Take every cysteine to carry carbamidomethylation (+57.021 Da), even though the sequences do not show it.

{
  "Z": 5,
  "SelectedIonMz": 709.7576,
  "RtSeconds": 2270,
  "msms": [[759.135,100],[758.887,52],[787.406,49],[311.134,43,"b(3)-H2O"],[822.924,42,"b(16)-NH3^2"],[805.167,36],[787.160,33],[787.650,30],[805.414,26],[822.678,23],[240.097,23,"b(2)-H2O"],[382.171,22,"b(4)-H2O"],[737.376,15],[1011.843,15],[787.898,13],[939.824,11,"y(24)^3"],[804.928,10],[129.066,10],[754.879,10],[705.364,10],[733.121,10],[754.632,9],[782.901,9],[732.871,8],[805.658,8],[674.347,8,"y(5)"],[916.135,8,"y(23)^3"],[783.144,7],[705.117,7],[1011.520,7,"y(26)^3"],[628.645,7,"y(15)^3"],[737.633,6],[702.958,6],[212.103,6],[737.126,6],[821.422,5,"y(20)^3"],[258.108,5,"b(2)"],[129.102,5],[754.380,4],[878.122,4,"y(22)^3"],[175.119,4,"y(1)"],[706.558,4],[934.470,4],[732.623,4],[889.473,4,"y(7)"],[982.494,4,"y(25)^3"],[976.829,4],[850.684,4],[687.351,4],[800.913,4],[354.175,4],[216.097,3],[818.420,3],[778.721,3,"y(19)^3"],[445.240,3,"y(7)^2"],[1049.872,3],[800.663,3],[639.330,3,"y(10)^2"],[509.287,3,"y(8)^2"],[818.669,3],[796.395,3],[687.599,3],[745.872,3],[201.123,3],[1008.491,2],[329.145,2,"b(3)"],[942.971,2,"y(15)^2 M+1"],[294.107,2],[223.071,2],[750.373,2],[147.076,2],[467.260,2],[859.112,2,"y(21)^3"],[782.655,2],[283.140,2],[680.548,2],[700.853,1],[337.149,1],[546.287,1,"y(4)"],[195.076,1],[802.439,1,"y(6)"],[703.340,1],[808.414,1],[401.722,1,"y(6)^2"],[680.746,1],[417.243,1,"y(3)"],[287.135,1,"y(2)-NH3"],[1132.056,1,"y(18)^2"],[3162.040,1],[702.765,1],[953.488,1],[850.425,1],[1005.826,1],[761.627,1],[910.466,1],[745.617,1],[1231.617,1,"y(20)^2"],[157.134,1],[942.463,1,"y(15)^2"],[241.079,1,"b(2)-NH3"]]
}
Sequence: EQAALSQANGIKAHLEYRSAEMEKSKQELER (prob. 90%)
PTMs: none
Chemical formula: C149H246N46O52S
Theoretical neutral mass: 3543.7740 Da
Error: -6.3 ppm
Bond coverage: 20 of 30
Observed mass: 3543.752 Da
Order not fixed by the main ion series: E1-Q2, A4-L5, H14-E16, Y17-E21, M22-E23, L29-E30

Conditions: The biological material was derived from Homo sapiens. The sample was digested using trypsin. Acquired with HCD fragmentation.